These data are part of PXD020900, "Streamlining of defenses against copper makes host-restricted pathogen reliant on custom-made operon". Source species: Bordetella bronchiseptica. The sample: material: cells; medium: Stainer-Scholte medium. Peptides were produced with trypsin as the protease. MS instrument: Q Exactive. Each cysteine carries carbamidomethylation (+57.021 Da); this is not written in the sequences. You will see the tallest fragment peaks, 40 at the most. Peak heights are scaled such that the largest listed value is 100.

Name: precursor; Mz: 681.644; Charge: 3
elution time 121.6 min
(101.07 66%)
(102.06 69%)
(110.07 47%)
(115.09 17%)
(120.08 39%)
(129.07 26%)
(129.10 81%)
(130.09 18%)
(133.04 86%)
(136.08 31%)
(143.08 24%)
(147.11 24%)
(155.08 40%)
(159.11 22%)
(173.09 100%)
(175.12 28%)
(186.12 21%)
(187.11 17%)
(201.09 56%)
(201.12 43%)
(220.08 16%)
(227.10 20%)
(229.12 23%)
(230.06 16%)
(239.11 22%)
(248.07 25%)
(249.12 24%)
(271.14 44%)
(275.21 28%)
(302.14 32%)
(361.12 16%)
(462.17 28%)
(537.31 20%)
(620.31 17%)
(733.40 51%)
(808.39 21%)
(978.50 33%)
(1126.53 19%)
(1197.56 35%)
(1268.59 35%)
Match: AECSVDIAGTDQMQFDKK, 0.90
Modifications: only the fixed ones
Intensity explained: 54%
Backbone bonds with an ion: 7 of 17
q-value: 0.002
Neutral mass: 2041.910 Da
Cleavage: one end was not made by the enzyme
Labelled peaks: a2 173.09; imm(C(cam)) 133.04; y1-H2O 129.10; imm(E) 102.06; imm(Q) 101.07; b2 201.09; imm(F) 120.08; y10 1197.56; y11 1268.59; internal SVD 302.14; y2 275.21; internal CSVD 462.17; y1 147.11; y4 537.31; y1-NH3 130.09; y3-NH3^2+ 187.11; b3 361.12